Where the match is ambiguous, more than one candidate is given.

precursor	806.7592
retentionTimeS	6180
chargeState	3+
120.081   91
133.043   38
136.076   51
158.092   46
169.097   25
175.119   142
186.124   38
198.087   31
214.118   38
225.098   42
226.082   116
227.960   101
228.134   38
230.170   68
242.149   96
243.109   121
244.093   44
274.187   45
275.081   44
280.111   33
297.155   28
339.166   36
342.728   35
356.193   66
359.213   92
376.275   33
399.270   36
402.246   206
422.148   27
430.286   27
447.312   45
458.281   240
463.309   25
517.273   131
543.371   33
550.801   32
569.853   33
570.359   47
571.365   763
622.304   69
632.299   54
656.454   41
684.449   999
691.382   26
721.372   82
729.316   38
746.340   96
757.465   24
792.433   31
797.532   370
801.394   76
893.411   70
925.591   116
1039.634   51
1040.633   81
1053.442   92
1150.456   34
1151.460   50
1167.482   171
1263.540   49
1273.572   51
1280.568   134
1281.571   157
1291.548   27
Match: [+229.1629]-EVLIIQNVLNC[+57.0215]FNDDQVR (0.99)
Cleavages seen: 17 of 17; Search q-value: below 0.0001; Protein match: Caprin homolog (Capr, Q9I7D3); Order not fixed by the main ion series: none
Fragment matches: 120.081: Imm-F, 133.043: Imm-C(cam), 158.092: y(1)-NH3, 175.119: y(1), 186.124: NV-CO internal, 214.118: NV internal, 228.134: LN internal, 230.170: tag ion, 242.149: IQ internal, 243.109: QN internal, 244.093: DQ internal, 274.187: y(2), 275.081: NC[+57.0215] internal, 356.193: IQN internal, 359.213: b(1), 402.246: y(3), 422.148: NC[+57.0215]F internal, 430.286: a(2), 458.281: b(2), 517.273: y(4), 543.371: a(3), 571.365: b(3), 632.299: y(5), 656.454: a(4), 684.449: b(4), 729.316: y(6)-NH3, 746.340: y(6), 797.532: b(5), 893.411: y(7), 925.591: b(6), 1039.634: b(7), 1053.442: y(8), 1150.456: y(9)-NH3, 1167.482: y(9), 1263.540: y(10)-NH3, 1280.568: y(10), 1281.571: y(10) M+1

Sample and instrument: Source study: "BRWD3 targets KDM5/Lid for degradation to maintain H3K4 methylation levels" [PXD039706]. In terms of species, the sample is from Drosophila melanogaster. Sample details: material: embryos; time: 18-24 h after egg laying; extract: anti-HA immunoprecipitation; mixed conditions: BRWD3-HA IP and Oregon-R control IP, 3 replicates each. Digestion protease: trypsin. The fragmentation method was HCD, and the measurements were made on Orbitrap Fusion.